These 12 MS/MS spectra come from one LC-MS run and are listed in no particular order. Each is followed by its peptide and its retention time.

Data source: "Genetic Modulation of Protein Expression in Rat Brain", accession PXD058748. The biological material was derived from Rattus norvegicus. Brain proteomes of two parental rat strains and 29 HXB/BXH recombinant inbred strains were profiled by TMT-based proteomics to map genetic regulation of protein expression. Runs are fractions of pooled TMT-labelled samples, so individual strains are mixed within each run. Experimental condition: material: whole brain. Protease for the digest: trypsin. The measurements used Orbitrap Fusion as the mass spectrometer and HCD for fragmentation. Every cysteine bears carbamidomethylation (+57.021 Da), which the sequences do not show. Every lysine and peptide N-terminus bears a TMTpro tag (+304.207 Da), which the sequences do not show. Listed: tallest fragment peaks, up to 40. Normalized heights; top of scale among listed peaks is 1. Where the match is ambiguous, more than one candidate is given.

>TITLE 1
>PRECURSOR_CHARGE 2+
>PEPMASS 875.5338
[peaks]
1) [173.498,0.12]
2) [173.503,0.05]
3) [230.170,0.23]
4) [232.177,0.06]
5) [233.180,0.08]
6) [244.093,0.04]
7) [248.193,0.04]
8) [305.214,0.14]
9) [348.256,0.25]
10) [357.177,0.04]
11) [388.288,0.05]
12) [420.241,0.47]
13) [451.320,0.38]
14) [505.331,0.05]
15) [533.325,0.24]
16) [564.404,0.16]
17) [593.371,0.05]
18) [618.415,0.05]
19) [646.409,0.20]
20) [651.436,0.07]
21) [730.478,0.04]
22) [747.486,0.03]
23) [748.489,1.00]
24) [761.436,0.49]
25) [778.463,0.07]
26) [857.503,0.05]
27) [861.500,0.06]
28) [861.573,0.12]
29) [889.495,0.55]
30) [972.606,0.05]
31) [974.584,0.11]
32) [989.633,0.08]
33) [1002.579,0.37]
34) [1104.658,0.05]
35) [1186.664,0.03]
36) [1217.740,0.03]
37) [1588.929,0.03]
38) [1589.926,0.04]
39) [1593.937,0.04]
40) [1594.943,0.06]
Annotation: [(451.320, "y1 +K"), (564.404, "y2 +L"), (651.436, "y3 +S"), (748.489, "y4 +P"), (861.573, "y5 +L"), (989.633, "y6 +Q"), (1104.658, "y7 +D"), (1217.740, "y8 +L"), (420.241, "b1 +D"), (533.325, "b2 +L"), (646.409, "b3 +L"), (761.436, "b4 +D"), (889.495, "b5 +Q"), (1002.579, "b6 +L"), (1186.664, "b8 +PS"), (730.478, "y4-H2O"), (972.606, "y6-NH3"), (505.331, "a2"), (618.415, "a3"), (861.500, "a5"), (974.584, "a6"), (244.093, "int(DQ)"), (357.177, "int(LDQ)"), (305.214, "tag ion")]
Putative IDs:
1. DLLDQLPSLK [0.99]
Elution time: 89.8 minutes

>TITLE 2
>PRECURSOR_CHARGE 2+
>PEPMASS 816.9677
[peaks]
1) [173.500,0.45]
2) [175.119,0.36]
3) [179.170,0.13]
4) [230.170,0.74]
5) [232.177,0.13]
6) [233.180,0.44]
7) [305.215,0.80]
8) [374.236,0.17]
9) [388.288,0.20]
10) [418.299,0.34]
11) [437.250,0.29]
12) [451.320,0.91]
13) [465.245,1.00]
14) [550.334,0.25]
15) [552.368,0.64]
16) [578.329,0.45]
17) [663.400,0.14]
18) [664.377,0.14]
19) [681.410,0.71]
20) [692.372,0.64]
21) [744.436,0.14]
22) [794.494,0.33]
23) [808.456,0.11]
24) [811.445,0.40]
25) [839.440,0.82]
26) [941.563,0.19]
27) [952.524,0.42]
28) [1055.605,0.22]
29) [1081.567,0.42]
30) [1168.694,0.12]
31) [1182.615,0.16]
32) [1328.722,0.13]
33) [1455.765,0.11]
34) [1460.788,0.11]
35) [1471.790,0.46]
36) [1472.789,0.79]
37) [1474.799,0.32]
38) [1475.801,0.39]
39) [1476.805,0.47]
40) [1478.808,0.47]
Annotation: [(451.320, "y1 +K"), (552.368, "y2 +T"), (681.410, "y3 +E"), (794.494, "y4 +I"), (941.563, "y5 +F"), (1055.605, "y6 +N"), (1168.694, "y7 +I"), (465.245, "b1 +C"), (578.329, "b2 +I"), (692.372, "b3 +N"), (839.440, "b4 +F"), (952.524, "b5 +I"), (1081.567, "b6 +E"), (1182.615, "b7 +T"), (663.400, "y3-H2O"), (437.250, "a1"), (550.334, "a2"), (664.377, "a3"), (811.445, "a4"), (808.456, "precursor-NH3 2+"), (305.215, "tag ion")]
Putative IDs:
1. CINFIETK [0.99]
Elution time: 60.4 minutes

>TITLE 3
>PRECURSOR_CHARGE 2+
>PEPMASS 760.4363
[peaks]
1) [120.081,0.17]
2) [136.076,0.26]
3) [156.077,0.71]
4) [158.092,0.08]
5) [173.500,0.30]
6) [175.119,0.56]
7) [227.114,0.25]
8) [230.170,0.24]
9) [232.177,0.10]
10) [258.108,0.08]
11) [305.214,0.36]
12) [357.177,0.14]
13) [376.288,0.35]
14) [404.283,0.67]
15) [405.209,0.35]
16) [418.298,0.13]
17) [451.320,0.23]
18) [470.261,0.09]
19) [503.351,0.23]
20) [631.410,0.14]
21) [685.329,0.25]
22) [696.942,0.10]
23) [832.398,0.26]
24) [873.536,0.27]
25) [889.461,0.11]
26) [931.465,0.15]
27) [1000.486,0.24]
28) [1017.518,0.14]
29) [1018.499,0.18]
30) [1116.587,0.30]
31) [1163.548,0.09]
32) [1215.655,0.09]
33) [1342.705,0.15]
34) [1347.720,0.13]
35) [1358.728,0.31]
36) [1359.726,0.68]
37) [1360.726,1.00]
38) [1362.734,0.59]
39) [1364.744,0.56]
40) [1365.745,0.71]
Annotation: [(175.119, "y1 +R"), (405.209, "y3 +TE"), (889.461, "y7"), (1017.518, "y8 +Q"), (1116.587, "y9 +V"), (404.283, "b1 +V"), (503.351, "b2 +V"), (631.410, "b3 +Q"), (873.536, "b5 +EI"), (158.092, "y1-NH3"), (1000.486, "y8-NH3"), (376.288, "a1"), (357.177, "int(VQE)"), (470.261, "int(VQEI)"), (305.214, "tag ion")]
Putative IDs:
1. VVQEILETER [0.99]
Elution time: 71.1 minutes

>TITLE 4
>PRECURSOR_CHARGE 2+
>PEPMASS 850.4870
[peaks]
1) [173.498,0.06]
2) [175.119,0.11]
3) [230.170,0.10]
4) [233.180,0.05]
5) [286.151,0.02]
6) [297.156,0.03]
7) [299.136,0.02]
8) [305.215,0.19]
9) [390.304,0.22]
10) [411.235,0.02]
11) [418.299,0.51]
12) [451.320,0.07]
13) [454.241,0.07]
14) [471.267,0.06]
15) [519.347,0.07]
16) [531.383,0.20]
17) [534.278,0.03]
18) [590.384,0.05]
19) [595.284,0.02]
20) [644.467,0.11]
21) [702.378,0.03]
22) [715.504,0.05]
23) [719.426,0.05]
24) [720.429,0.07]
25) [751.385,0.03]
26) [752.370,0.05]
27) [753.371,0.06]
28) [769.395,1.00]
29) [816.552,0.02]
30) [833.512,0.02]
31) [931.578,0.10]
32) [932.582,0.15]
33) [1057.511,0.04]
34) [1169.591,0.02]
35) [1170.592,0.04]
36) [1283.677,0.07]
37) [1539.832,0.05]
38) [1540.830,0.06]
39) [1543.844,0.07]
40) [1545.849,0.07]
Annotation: [(175.119, "y1 +R"), (471.267, "y4 +PAQ"), (769.395, "y8"), (1169.591, "y12"), (418.299, "b1 +L"), (531.383, "b2 +L"), (644.467, "b3 +L"), (715.504, "b4 +A"), (816.552, "b5 +T"), (931.578, "b6 +D"), (286.151, "y2-NH3"), (454.241, "y4-NH3"), (751.385, "y8-H2O"), (752.370, "y8-NH3"), (390.304, "a1"), (297.156, "int(PAQ)"), (299.136, "int(PGGS)"), (305.215, "tag ion")]
Putative IDs:
1. LLLATDPGGSPAQR [0.99]
Elution time: 53.8 minutes

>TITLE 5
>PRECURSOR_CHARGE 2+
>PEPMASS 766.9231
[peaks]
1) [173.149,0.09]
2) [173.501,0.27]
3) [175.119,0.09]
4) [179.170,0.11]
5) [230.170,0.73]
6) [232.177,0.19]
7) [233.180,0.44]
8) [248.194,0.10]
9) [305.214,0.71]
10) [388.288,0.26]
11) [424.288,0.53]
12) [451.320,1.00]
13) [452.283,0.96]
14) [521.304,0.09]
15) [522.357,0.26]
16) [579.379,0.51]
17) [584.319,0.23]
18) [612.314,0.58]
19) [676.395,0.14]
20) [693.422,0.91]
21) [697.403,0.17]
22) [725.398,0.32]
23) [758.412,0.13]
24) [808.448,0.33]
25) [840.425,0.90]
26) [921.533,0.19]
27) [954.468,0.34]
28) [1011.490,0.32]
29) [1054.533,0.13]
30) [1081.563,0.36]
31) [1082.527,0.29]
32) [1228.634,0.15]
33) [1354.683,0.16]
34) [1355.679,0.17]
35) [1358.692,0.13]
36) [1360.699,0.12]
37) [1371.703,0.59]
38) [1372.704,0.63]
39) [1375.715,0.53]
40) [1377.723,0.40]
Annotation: [(451.320, "y1 +K"), (522.357, "y2 +A"), (579.379, "y3 +G"), (693.422, "y4 +N"), (808.448, "y5 +D"), (921.533, "y6 +L"), (1081.563, "y7 +C"), (452.283, "b1 +F"), (612.314, "b2 +C"), (725.398, "b3 +L"), (840.425, "b4 +D"), (954.468, "b5 +N"), (1011.490, "b6 +G"), (1082.527, "b7 +A"), (676.395, "y4-NH3"), (424.288, "a1"), (584.319, "a2"), (697.403, "a3"), (1054.533, "a7"), (758.412, "precursor-NH3 2+"), (305.214, "tag ion")]
Putative IDs:
1. FCLDNGAK [0.99]
Elution time: 45.0 minutes

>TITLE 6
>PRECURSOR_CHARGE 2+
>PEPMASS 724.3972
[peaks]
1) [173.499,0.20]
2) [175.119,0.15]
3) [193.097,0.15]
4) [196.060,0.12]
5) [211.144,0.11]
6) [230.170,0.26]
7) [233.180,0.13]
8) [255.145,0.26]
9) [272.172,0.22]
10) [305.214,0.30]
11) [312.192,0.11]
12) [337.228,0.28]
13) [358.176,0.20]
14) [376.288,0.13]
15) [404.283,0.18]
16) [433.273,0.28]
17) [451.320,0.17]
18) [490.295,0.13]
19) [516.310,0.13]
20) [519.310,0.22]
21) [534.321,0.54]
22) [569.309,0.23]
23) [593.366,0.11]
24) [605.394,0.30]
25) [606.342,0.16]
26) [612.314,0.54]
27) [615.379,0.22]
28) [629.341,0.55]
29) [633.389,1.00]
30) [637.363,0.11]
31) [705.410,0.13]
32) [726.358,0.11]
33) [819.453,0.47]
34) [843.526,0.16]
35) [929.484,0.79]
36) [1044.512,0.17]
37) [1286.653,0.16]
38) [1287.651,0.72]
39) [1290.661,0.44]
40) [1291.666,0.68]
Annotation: [(175.119, "y1 +R"), (272.172, "y2 +P"), (629.341, "y5 +PPY"), (929.484, "y8 +SVN"), (1044.512, "y9 +D"), (404.283, "b1 +V"), (519.310, "b2 +D"), (606.342, "b3 +S"), (705.410, "b4 +V"), (819.453, "b5 +N"), (255.145, "y2-NH3"), (612.314, "y5-NH3"), (726.358, "y6-NH3"), (376.288, "a1"), (358.176, "int(PPY)"), (305.214, "tag ion")]
Putative IDs:
1. VDSVNPPYPR [0.99]
Elution time: 33.5 minutes

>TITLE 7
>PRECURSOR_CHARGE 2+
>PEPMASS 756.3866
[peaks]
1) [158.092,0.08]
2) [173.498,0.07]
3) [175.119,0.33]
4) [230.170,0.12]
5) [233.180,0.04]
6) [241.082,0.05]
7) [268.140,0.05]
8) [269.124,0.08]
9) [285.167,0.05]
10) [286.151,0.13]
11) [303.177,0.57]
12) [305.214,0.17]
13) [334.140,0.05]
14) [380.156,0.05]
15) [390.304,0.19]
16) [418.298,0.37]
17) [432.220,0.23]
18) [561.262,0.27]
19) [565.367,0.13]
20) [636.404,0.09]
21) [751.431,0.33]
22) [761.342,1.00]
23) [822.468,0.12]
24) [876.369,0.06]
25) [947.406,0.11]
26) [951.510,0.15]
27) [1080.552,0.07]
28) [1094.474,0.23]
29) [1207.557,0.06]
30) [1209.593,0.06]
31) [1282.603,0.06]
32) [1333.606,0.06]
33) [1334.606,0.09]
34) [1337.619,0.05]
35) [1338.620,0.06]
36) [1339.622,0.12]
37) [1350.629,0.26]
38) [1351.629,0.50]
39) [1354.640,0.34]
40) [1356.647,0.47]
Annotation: [(175.119, "y1 +R"), (303.177, "y2 +Q"), (432.220, "y3 +E"), (561.262, "y4 +E"), (761.342, "y6 +AE"), (876.369, "y7 +D"), (947.406, "y8 +A"), (1094.474, "y9 +F"), (418.298, "b1 +L"), (565.367, "b2 +F"), (636.404, "b3 +A"), (751.431, "b4 +D"), (822.468, "b5 +A"), (951.510, "b6 +E"), (1080.552, "b7 +E"), (1209.593, "b8 +E"), (158.092, "y1-NH3"), (285.167, "y2-H2O"), (286.151, "y2-NH3"), (390.304, "a1"), (334.140, "int(FAD)"), (305.214, "tag ion")]
Putative IDs:
1. LFADAEEEQR [0.99]
Elution time: 40.9 minutes

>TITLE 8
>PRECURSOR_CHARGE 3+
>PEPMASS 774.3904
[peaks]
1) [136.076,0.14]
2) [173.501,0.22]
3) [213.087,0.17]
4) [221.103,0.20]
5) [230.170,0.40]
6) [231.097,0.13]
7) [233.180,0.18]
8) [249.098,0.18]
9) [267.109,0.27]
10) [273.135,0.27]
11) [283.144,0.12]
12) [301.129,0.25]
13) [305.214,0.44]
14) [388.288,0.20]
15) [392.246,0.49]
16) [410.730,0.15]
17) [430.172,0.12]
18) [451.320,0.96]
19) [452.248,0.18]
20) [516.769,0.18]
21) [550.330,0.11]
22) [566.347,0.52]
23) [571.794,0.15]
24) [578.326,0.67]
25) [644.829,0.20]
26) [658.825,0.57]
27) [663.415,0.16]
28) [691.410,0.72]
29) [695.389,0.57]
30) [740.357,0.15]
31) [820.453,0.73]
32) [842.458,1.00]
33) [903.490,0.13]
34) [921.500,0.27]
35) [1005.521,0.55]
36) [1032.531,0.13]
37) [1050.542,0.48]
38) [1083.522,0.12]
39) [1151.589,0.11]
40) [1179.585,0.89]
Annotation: [(451.320, "y1 +K"), (566.347, "y2 +D"), (695.389, "y3 +E"), (842.458, "y4 +F"), (1005.521, "y5 +Y"), (571.794, "y6 2+ +H"), (392.246, "b1 +S"), (578.326, "b2 +W"), (691.410, "b3 +I"), (820.453, "b4 +E"), (921.500, "b5 +T"), (1050.542, "b6 +E"), (1179.585, "b7 +E"), (658.825, "b8 2+ +H"), (740.357, "b9 2+ +Y"), (903.490, "b5-H2O"), (1032.531, "b6-H2O"), (550.330, "a2"), (663.415, "a3"), (1151.589, "a7"), (213.087, "int(ET-H2O)"), (231.097, "int(ET)"), (249.098, "int(EH-H2O)"), (267.109, "int(EH)"), (273.135, "int(HY-CO)"), (301.129, "int(HY)"), (430.172, "int(EHY)"), (136.076, "imm(Y)"), (305.214, "tag ion")]
Putative IDs:
1. SWIETEEHYFEDK [0.99]
Elution time: 78.0 minutes

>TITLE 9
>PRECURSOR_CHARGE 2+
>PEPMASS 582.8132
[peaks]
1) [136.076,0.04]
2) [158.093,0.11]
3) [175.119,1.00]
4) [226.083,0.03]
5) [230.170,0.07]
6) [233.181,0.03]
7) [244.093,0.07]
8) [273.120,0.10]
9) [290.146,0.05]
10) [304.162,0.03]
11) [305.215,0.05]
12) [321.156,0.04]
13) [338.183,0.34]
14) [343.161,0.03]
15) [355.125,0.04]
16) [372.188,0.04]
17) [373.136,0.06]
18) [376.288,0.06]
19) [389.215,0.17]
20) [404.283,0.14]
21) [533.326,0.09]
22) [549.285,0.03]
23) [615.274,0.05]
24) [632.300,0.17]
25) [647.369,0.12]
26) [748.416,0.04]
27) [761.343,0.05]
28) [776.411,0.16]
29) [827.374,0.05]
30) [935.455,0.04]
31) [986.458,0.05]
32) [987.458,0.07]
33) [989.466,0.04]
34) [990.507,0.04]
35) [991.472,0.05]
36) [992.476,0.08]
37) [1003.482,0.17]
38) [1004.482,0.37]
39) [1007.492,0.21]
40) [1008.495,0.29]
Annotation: [(175.119, "y1 +R"), (290.146, "y2 +D"), (389.215, "y3 +V"), (632.300, "y5 +NE"), (761.343, "y6 +E"), (404.283, "b1 +V"), (533.326, "b2 +E"), (647.369, "b3 +N"), (776.411, "b4 +E"), (990.507, "b6 +VD"), (158.093, "y1-NH3"), (273.120, "y2-NH3"), (372.188, "y3-NH3"), (615.274, "y5-NH3"), (376.288, "a1"), (748.416, "a4"), (226.083, "int(EN-H2O)"), (244.093, "int(EN)"), (343.161, "int(NEV)"), (355.125, "int(ENE-H2O)"), (373.136, "int(ENE)"), (305.215, "tag ion")]
Putative IDs:
1. VENEVDR [0.99]
Elution time: 15.7 minutes

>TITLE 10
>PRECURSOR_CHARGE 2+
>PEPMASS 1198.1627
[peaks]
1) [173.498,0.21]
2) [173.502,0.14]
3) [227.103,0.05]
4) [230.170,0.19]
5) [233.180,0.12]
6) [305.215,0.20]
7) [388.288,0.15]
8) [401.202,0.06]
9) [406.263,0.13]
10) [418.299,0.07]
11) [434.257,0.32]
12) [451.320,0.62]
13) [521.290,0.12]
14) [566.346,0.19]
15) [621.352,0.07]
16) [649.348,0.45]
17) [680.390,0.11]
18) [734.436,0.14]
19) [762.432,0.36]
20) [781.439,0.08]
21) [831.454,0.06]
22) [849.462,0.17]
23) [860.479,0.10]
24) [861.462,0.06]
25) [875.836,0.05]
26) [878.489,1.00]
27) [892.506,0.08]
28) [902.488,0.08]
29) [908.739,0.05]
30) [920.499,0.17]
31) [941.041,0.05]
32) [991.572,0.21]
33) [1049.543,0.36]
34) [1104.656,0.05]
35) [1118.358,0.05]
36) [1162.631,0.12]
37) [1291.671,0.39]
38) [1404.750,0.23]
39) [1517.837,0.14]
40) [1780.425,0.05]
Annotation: [(451.320, "y1 +K"), (566.346, "y2 +D"), (680.390, "y3 +N"), (781.439, "y4 +T"), (878.489, "y5 +P"), (991.572, "y6 +L"), (1104.656, "y7 +L"), (434.257, "b1 +E"), (521.290, "b2 +S"), (649.348, "b3 +Q"), (762.432, "b4 +I"), (849.462, "b5 +S"), (920.499, "b6 +A"), (1049.543, "b7 +E"), (1162.631, "b8 +I"), (1291.671, "b9 +E"), (1404.750, "b10 +L"), (1517.837, "b11 +L"), (860.479, "y5-H2O"), (861.462, "y5-NH3"), (831.454, "b5-H2O"), (902.488, "b6-H2O"), (406.263, "a1"), (621.352, "a3"), (734.436, "a4"), (892.506, "a6"), (401.202, "int(ISAE)"), (305.215, "tag ion")]
Putative IDs:
1. ESQISAEIELLPTNDK [0.99]
Elution time: 82.2 minutes

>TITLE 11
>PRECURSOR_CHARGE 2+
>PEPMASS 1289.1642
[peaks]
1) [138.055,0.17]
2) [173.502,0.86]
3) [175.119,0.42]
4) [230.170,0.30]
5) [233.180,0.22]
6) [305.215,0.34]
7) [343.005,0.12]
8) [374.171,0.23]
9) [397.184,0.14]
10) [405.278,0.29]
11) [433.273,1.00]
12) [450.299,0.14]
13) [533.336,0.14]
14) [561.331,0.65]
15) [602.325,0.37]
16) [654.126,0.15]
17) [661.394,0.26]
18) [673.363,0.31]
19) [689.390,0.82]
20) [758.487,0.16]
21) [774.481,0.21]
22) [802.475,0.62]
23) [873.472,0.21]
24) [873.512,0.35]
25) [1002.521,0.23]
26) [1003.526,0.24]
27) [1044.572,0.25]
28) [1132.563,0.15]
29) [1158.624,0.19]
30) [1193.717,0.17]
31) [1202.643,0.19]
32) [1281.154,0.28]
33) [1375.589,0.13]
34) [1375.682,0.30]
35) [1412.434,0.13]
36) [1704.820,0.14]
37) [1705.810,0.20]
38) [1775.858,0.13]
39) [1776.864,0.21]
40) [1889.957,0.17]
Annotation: [(175.119, "y1 +R"), (602.325, "y5"), (673.363, "y6 +A"), (873.472, "y8 +SL"), (1002.521, "y9 +E"), (1375.682, "y12 +PFE"), (1775.858, "y17"), (433.273, "b1 +Q"), (561.331, "b2 +Q"), (689.390, "b3 +Q"), (802.475, "b4 +L"), (873.512, "b5 +A"), (1044.572, "b7 +GN"), (1202.643, "b9 +GT"), (405.278, "a1"), (533.336, "a2"), (661.394, "a3"), (774.481, "a4"), (374.171, "int(PFE)"), (305.215, "tag ion"), (1003.526, "y9 isotope"), (1776.864, "y17 isotope")]
Putative IDs:
1. QQQLAGNGTPFEESLAGLQER [0.99]
Elution time: 68.2 minutes

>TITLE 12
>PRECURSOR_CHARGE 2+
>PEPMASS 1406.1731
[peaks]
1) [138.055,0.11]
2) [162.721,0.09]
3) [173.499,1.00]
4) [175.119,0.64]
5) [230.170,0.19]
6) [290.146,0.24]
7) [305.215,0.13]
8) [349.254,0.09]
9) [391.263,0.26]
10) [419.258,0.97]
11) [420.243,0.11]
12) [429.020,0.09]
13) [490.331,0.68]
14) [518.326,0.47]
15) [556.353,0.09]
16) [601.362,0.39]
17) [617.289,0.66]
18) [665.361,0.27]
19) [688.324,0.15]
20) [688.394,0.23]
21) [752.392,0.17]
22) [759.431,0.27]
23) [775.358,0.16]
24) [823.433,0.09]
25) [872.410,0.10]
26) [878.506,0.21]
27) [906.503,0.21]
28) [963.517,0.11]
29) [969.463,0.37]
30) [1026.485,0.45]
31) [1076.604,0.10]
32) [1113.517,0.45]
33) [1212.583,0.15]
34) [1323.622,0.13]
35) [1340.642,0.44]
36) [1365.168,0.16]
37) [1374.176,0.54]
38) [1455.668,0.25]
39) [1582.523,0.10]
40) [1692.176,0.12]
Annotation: [(175.119, "y1 +R"), (290.146, "y2 +D"), (617.289, "y5 +PTE"), (688.324, "y6 +A"), (775.358, "y7 +S"), (872.410, "y8 +P"), (969.463, "y9 +P"), (1026.485, "y10 +G"), (1113.517, "y11 +S"), (1212.583, "y12 +V"), (1340.642, "y13 +Q"), (1455.668, "y14 +D"), (419.258, "b1 +N"), (518.326, "b2 +V"), (665.361, "b3 +M[+15.9949]"), (752.392, "b4 +S"), (823.433, "b5 +A"), (1323.622, "y13-NH3"), (601.362, "b3-CH4SO"), (688.394, "b4-CH4SO"), (759.431, "b5-CH4SO"), (906.503, "b6-CH4SO"), (963.517, "b7-CH4SO"), (1076.604, "b8-CH4SO"), (391.263, "a1"), (490.331, "a2"), (1374.176, "precursor-CH4SO 2+"), (305.215, "tag ion")]
Putative IDs:
1. NVM[+15.9949]SAFGLTDDQVSGPPSAPTEDR [0.99]
Elution time: 58.7 minutes